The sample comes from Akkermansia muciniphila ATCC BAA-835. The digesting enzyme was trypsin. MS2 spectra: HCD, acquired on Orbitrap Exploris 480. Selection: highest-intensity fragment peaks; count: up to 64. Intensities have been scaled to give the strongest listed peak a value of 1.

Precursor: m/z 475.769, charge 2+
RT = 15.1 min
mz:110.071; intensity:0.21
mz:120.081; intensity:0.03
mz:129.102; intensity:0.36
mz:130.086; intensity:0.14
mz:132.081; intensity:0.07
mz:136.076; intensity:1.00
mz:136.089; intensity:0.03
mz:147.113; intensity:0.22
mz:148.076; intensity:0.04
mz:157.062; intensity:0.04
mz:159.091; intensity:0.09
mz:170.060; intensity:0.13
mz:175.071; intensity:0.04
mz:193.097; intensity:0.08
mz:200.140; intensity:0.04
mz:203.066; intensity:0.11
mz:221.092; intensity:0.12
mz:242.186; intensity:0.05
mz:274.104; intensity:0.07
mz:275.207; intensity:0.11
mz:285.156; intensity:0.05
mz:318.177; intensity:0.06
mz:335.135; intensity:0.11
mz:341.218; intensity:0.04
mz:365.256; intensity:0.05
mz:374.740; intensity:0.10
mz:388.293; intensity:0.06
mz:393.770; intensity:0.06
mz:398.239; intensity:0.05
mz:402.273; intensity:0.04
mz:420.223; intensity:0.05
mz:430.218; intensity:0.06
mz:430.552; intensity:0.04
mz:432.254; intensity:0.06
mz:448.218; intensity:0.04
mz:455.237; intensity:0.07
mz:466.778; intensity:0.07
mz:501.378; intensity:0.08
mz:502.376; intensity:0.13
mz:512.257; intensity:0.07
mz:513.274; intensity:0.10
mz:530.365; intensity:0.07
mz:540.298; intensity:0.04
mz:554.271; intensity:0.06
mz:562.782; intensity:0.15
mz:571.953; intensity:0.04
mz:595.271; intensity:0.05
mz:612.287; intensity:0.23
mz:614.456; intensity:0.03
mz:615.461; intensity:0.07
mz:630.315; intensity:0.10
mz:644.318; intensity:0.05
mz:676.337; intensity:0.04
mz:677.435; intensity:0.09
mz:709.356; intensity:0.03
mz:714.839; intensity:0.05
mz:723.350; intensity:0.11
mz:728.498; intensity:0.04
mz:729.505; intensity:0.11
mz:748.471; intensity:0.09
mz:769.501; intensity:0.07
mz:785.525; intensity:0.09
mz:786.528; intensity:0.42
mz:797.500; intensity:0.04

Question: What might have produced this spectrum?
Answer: SDAFKALAK, probability 99%

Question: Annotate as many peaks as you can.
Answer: 147.113 = y1 +K | 402.273 = y4 +ALA | 530.365 = y5 +K | 677.435 = y6 +F | 748.471 = y7 +A | 374.740 = y7++ | 432.254 = y8++ +D | 203.066 = b2 +SD | 274.104 = b3 +A | 129.102 = y1-H2O | 130.086 = y1-NH3 | 200.140 = y2-H2O | 175.071 = a2 | 120.081 = immonium F
Likely co-fragmented peptide: YGNIILKK, charge 2, m/z 474.80; its peaks: 221.092 = b2 | 275.207 = y2 | 335.135 = b3 | 388.293 = y3 | 448.218 = b4 | 501.378 = y4 | 614.456 = y5 | 728.498 = y6 | 785.525 = y7